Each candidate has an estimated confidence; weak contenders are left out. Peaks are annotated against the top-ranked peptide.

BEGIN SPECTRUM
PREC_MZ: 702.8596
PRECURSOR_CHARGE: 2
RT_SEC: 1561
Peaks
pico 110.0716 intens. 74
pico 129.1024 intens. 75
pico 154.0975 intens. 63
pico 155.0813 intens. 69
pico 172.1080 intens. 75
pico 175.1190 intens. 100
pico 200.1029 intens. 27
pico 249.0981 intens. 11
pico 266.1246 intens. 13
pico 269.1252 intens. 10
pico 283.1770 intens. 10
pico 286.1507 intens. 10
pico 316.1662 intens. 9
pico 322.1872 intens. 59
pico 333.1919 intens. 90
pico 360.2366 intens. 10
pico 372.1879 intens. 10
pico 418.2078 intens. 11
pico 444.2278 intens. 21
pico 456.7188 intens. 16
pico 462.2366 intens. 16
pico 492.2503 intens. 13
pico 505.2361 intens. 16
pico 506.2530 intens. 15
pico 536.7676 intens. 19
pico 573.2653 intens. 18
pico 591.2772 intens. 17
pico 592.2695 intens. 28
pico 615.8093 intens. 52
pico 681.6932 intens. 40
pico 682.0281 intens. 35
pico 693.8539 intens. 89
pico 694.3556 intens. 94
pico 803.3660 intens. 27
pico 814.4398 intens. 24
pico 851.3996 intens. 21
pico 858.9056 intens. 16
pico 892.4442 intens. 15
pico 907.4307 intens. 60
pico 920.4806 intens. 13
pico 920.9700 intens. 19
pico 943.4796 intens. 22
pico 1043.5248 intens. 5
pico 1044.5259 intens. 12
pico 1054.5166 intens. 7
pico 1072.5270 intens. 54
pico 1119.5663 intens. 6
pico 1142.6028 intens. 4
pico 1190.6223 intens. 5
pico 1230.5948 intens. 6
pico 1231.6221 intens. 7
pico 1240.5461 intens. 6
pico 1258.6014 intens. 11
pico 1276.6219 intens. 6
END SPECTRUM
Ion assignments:
m/z 694.36: precursor-18^2+ isotope
m/z 333.19: y2
m/z 693.85: precursor-18^2+
m/z 129.10: y1-18
m/z 1072.53: b9
m/z 814.44: b7
m/z 943.48: b8
m/z 444.23: y3-18
m/z 536.77: b9^2+
m/z 573.27: b5
m/z 591.28: y4
m/z 462.24: y3
m/z 1044.53: a9
m/z 1258.60: b10
m/z 269.13: b2-17
m/z 286.15: b2
m/z 316.17: y2-17
m/z 1054.52: b9-18
m/z 1119.57: y9
Candidates, best first: {"EREASLKEEWK": "99%"}
Calculated monoisotopic mass: 1403.7045 Da
Precursor mass error: +0.1 ppm
Share of listed intensity explained: 39%
Bonds covered: 6 of 10
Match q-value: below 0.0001
Neutral mass: 1403.705 Da
Residues whose order the peaks leave open: E1-R2, E3-S5, L6-K7

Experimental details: The sample under study is from Mus musculus. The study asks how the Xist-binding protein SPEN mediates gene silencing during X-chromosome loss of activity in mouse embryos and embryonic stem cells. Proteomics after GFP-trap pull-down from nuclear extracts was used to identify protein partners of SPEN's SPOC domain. The sample: material: nuclear extract; extract: GFP-trap immunoprecipitate. The proteins were cleaved with trypsin. Spectra were recorded on Q Exactive HF-X using HCD fragmentation.